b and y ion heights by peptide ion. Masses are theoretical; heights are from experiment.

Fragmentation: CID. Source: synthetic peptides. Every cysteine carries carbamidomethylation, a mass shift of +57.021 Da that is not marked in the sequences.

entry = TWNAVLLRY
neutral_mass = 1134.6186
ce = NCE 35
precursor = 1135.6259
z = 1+
|| m/e || INTENSITY % || label ||
|| 954.55 || 100 || b8 ||
|| 473.21 || 14 || b4 ||
|| 685.37 || 11 || b6 ||
|| 734.46 || 11 || y6 ||
|| 572.28 || 9 || b5 ||
|| 798.45 || 8 || b7 ||
|| 1034.58 || 8 || y8 ||
|| 848.50 || 7 || y7 ||
|| 564.35 || 7 || y4 ||
|| 663.42 || 7 || y5 ||
|| 402.18 || 6 || b3 ||
|| 451.27 || 4 || y3 ||
|| 338.18 || 2 || y2 ||

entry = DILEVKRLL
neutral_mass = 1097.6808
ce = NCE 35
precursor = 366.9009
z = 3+
|| m/e || INTENSITY % || label ||
|| 435.79 || 100 || y7++ ||
|| 201.15 || 23 || y3++ ||
|| 229.12 || 9 || b2 ||
|| 314.73 || 6 || y5++ ||
|| 379.25 || 4 || y6++ ||
|| 492.33 || 1 || y8++ ||
|| 471.24 || 1 || b4 ||
|| 342.20 || 1 || b3 ||
|| 628.45 || 1 || y5 ||
|| 132.10 || 1 || y1 ||
|| 265.19 || 1 || y4++ ||
|| 484.30 || 1 || b8++ ||
|| 401.29 || 1 || y3 ||
|| 427.76 || 1 || b7++ ||
|| 529.38 || 1 || y4 ||
|| 245.19 || 1 || y2 ||
|| 570.31 || 1 || b5 ||
|| 757.49 || 1 || y6 ||
|| 698.41 || 1 || b6 ||
|| 854.51 || 1 || b7 ||

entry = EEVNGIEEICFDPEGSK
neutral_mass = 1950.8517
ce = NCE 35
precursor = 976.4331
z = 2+
|| m/e || INTENSITY % || label ||
|| 939.39 || 100 || y8 ||
|| 1310.56 || 75 || y11 ||
|| 517.26 || 33 || y5 ||
|| 1181.51 || 31 || y10 ||
|| 1052.47 || 28 || y9 ||
|| 1435.60 || 26 || b12 ||
|| 1013.48 || 20 || b9 ||
|| 632.29 || 20 || y6 ||
|| 779.36 || 18 || y7 ||
|| 1480.66 || 14 || y13 ||
|| 1320.58 || 11 || b11 ||
|| 847.39 || 10 || y15++ ||
|| 1594.71 || 10 || y14 ||
|| 900.39 || 8 || b8 ||
|| 797.86 || 8 || y14++ ||
|| 1173.51 || 7 || b10 ||
|| 642.31 || 6 || b6 ||
|| 1423.64 || 5 || y12 ||
|| 771.35 || 5 || b7 ||
|| 1661.70 || 4 || b14 ||
|| 1805.75 || 3 || b16 ||
|| 291.17 || 1 || y3 ||
|| 358.16 || 1 || b3 ||
|| 420.21 || 1 || y4 ||
|| 740.83 || 1 || y13++ ||
|| 529.23 || 1 || b5 ||
|| 655.78 || 1 || y11++ ||
|| 472.20 || 1 || b4 ||
|| 1693.77 || 1 || y15 ||
|| 712.32 || 1 || y12++ ||
|| 911.91 || 1 || y16++ ||
|| 1532.66 || 1 || b13 ||

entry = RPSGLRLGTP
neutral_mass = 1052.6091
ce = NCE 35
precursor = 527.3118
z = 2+
|| m/e || INTENSITY % || label ||
|| 897.52 || 100 || y9 ||
|| 469.78 || 98 || b9++ ||
|| 449.26 || 40 || y9++ ||
|| 334.20 || 34 || b6++ ||
|| 800.46 || 27 || y8 ||
|| 419.26 || 15 || b8++ ||
|| 511.30 || 14 || b5 ||
|| 254.16 || 10 || b2 ||
|| 713.43 || 8 || y7 ||
|| 390.75 || 6 || b7++ ||
|| 398.21 || 5 || b4 ||
|| 256.15 || 5 || b5++ ||
|| 217.12 || 4 || y2 ||
|| 667.40 || 4 || b6 ||
|| 656.41 || 3 || y6 ||
|| 357.22 || 3 || y7++ ||
|| 400.73 || 3 || y8++ ||
|| 272.17 || 3 || y5++ ||
|| 341.19 || 2 || b3 ||
|| 543.32 || 2 || y5 ||
|| 837.51 || 1 || b8 ||
|| 938.55 || 1 || b9 ||
|| 780.48 || 1 || b7 ||
|| 274.14 || 1 || y3 ||

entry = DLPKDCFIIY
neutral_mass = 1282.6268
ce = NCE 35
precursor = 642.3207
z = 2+
|| m/e || INTENSITY % || label ||
|| 551.78 || 100 || b9++ ||
|| 989.48 || 63 || b8 ||
|| 528.27 || 38 || y8++ ||
|| 495.24 || 27 || b8++ ||
|| 295.17 || 22 || y2 ||
|| 1102.56 || 12 || b9 ||
|| 876.39 || 9 || b7 ||
|| 1055.52 || 8 || y8 ||
|| 229.12 || 3 || b2 ||
|| 438.70 || 2 || b7++ ||
|| 454.27 || 1 || b4 ||
|| 729.32 || 1 || b6 ||
|| 182.08 || 1 || y1 ||
|| 569.29 || 1 || b5 ||
|| 408.25 || 1 || y3 ||
|| 555.32 || 1 || y4 ||
|| 584.81 || 1 || y9++ ||
|| 715.35 || 1 || y5 ||
|| 830.38 || 1 || y6 ||
|| 958.47 || 1 || y7 ||
|| 326.17 || 1 || b3 ||
|| 365.17 || 1 || b6++ ||
|| 1168.61 || 1 || y9 ||

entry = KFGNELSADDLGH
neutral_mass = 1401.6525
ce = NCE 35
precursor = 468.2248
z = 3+
|| m/e || INTENSITY % || label ||
|| 714.31 || 100 || y7 ||
|| 556.24 || 64 || y5 ||
|| 576.28 || 62 || b5 ||
|| 345.18 || 51 || b6++ ||
|| 357.66 || 44 || y7++ ||
|| 627.27 || 35 || y6 ||
|| 388.70 || 32 || b7++ ||
|| 689.36 || 26 || b6 ||
|| 314.14 || 22 || y6++ ||
|| 441.21 || 20 || y4 ||
|| 424.22 || 18 || b8++ ||
|| 776.39 || 14 || b7 ||
|| 539.25 || 11 || b10++ ||
|| 637.79 || 8 || y12++ ||
|| 481.73 || 8 || b9++ ||
|| 326.18 || 8 || y3 ||
|| 414.20 || 7 || y8++ ||
|| 156.08 || 5 || y1 ||
|| 595.79 || 5 || b11++ ||
|| 213.10 || 4 || y2 ||
|| 288.64 || 4 || b5++ ||
|| 447.24 || 4 || b4 ||
|| 624.30 || 4 || b12++ ||
|| 278.62 || 3 || y5++ ||
|| 847.43 || 2 || b8 ||
|| 564.25 || 2 || y11++ ||
|| 276.17 || 2 || b2 ||
|| 827.39 || 1 || y8 ||
|| 333.19 || 1 || b3 ||
|| 535.74 || 1 || y10++ ||
|| 221.11 || 1 || y4++ ||
|| 962.46 || 1 || b9 ||
|| 167.10 || 1 || b3++ ||
|| 224.12 || 1 || b4++ ||
|| 1077.48 || 1 || b10 ||

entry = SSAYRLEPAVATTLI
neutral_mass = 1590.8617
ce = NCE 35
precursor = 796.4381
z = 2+
|| m/e || INTENSITY % || label ||
|| 730.89 || 100 || b14++ ||
|| 1074.56 || 72 || b10 ||
|| 807.40 || 51 || b7 ||
|| 674.35 || 24 || b13++ ||
|| 785.48 || 22 || y8 ||
|| 1145.59 || 19 || b11 ||
|| 518.32 || 15 || y5 ||
|| 573.30 || 13 || b11++ ||
|| 1246.64 || 12 || b12 ||
|| 975.49 || 10 || b9 ||
|| 623.82 || 10 || b12++ ||
|| 1347.69 || 8 || b13 ||
|| 709.41 || 7 || y13++ ||
|| 678.36 || 6 || b6 ||
|| 447.28 || 6 || y4 ||
|| 537.78 || 4 || b10++ ||
|| 565.27 || 4 || b5 ||
|| 617.39 || 3 || y6 ||
|| 914.52 || 3 || y9 ||
|| 346.23 || 3 || y3 ||
|| 245.19 || 3 || y2 ||
|| 752.92 || 1 || y14++ ||
|| 1027.60 || 1 || y10 ||
|| 904.45 || 1 || b8 ||
|| 1183.70 || 1 || y11 ||
|| 688.42 || 1 || y7 ||
|| 409.17 || 1 || b4 ||
|| 488.25 || 1 || b9++ ||
|| 592.36 || 1 || y11++ ||
|| 1460.77 || 1 || b14 ||
|| 452.73 || 1 || b8++ ||
|| 246.11 || 1 || b3 ||
|| 404.20 || 1 || b7++ ||

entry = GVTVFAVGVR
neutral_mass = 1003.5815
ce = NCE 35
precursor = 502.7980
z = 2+
|| m/e || INTENSITY % || label ||
|| 648.38 || 100 || y6 ||
|| 474.29 || 98 || y9++ ||
|| 331.21 || 56 || y3 ||
|| 674.39 || 40 || b7 ||
|| 424.75 || 39 || y8++ ||
|| 430.28 || 33 || y4 ||
|| 848.50 || 25 || y8 ||
|| 357.21 || 23 || b4 ||
|| 274.19 || 22 || y2 ||
|| 575.32 || 21 || b6 ||
|| 830.48 || 21 || b9 ||
|| 731.41 || 20 || b8 ||
|| 175.12 || 20 || y1 ||
|| 747.45 || 20 || y7 ||
|| 258.14 || 14 || b3 ||
|| 374.23 || 5 || y7++ ||
|| 157.10 || 4 || b2 ||
|| 251.16 || 2 || y5++ ||
|| 324.70 || 1 || y6++ ||
|| 947.57 || 1 || y9 ||
|| 501.31 || 1 || y5 ||

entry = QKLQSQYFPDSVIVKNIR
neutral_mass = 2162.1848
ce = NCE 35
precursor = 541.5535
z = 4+
|| m/e || INTENSITY % || label ||
|| 570.84 || 100 || y10++ ||
|| 725.91 || 78 || y12++ ||
|| 644.37 || 65 || y11++ ||
|| 429.92 || 31 || y11+++ ||
|| 380.90 || 23 || y10+++ ||
|| 464.80 || 15 || y8++ ||
|| 512.27 || 9 || b8++ ||
|| 421.28 || 7 || y7++ ||
|| 498.30 || 6 || b4 ||
|| 348.55 || 6 || y9+++ ||
|| 438.73 || 6 || b7++ ||
|| 484.27 || 5 || y12+++ ||
|| 522.31 || 5 || y9++ ||
|| 530.34 || 4 || y4 ||
|| 789.94 || 4 || y13++ ||
|| 679.05 || 4 || y17+++ ||
|| 629.41 || 3 || y5 ||
|| 833.45 || 3 || y14++ ||
|| 402.25 || 3 || y3 ||
|| 711.36 || 3 || b12++ ||
|| 357.20 || 3 || b6++ ||
|| 526.96 || 3 || y13+++ ||
|| 713.39 || 3 || b6 ||
|| 742.49 || 3 || y6 ||
|| 371.75 || 3 || y6++ ||
|| 876.46 || 2 || b7 ||
|| 293.17 || 2 || b5++ ||
|| 585.34 || 2 || b5 ||
|| 841.56 || 1 || y7 ||
|| 618.31 || 1 || b10++ ||
|| 1023.53 || 1 || b8 ||
|| 598.66 || 1 || y15+++ ||
|| 265.67 || 1 || y4++ ||
|| 370.24 || 1 || b3 ||
|| 315.21 || 1 || y5++ ||
|| 928.59 || 1 || y8 ||
|| 954.02 || 1 || y16++ ||
|| 767.90 || 1 || b13++ ||
|| 663.70 || 1 || b17+++ ||
|| 1140.67 || 1 || y10 ||
|| 175.12 || 1 || y1 ||
|| 257.16 || 1 || b2 ||
|| 288.20 || 1 || y2 ||
|| 897.48 || 1 || y15++ ||
|| 249.66 || 1 || b4++ ||
|| 560.79 || 1 || b9++ ||
|| 636.35 || 1 || y16+++ ||
|| 817.43 || 1 || b14++ ||
|| 310.20 || 1 || y8+++ ||
|| 1043.62 || 1 || y9 ||
|| 881.48 || 1 || b15++ ||
|| 587.99 || 1 || b15+++ ||
|| 210.47 || 1 || y5+++ ||
|| 248.17 || 1 || y6+++ ||
|| 938.50 || 1 || b16++ ||

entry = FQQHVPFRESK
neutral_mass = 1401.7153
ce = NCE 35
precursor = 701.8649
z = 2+
|| m/e || INTENSITY % || label ||
|| 763.41 || 100 || y6 ||
|| 640.32 || 75 || b5 ||
|| 862.48 || 20 || y7 ||
|| 666.36 || 15 || y5 ||
|| 999.54 || 13 || y8 ||
|| 541.25 || 13 || b4 ||
|| 628.33 || 12 || y10++ ||
|| 628.81 || 12 || b10++ ||
|| 585.30 || 8 || b9++ ||
|| 1169.59 || 7 || b9 ||
|| 519.29 || 6 || y4 ||
|| 404.19 || 5 || b3 ||
|| 276.13 || 5 || b2 ||
|| 1127.60 || 4 || y9 ||
|| 234.14 || 4 || y2 ||
|| 564.30 || 3 || y9++ ||
|| 500.27 || 3 || y8++ ||
|| 884.44 || 3 || b7 ||
|| 1040.54 || 3 || b8 ||
|| 369.19 || 2 || b6++ ||
|| 1256.62 || 2 || b10 ||
|| 737.37 || 2 || b6 ||
|| 363.19 || 1 || y3 ||
|| 382.21 || 1 || y6++ ||
|| 431.74 || 1 || y7++ ||
|| 320.66 || 1 || b5++ ||

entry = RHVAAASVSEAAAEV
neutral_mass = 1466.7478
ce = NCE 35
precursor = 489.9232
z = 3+
|| m/e || INTENSITY % || label ||
|| 676.31 || 100 || y7 ||
|| 675.84 || 84 || b14++ ||
|| 611.32 || 31 || b13++ ||
|| 575.80 || 20 || b12++ ||
|| 540.28 || 9 || b11++ ||
|| 247.13 || 5 || y2 ||
|| 396.73 || 5 || b8++ ||
|| 440.24 || 4 || b9++ ||
|| 862.42 || 3 || y9 ||
|| 504.76 || 3 || b10++ ||
|| 318.17 || 2 || y3 ||
|| 460.24 || 2 || y5 ||
|| 389.20 || 2 || y4 ||
|| 347.19 || 1 || b7++ ||
|| 464.27 || 1 || b4 ||
|| 589.28 || 1 || y6 ||
|| 303.68 || 1 || b6++ ||
|| 606.35 || 1 || b6 ||
|| 232.64 || 1 || b4++ ||
|| 535.31 || 1 || b5 ||
|| 792.45 || 1 || b8 ||
|| 775.38 || 1 || y8 ||
|| 268.16 || 1 || b5++ ||
|| 693.38 || 1 || b7 ||
|| 393.24 || 1 || b3 ||
|| 294.17 || 1 || b2 ||
|| 879.48 || 1 || b9 ||
|| 656.33 || 1 || y14++ ||
|| 197.12 || 1 || b3++ ||
|| 1079.56 || 1 || b11 ||
|| 933.45 || 1 || y10 ||
|| 1150.60 || 1 || b12 ||
|| 1004.49 || 1 || y11 ||
|| 1008.52 || 1 || b10 ||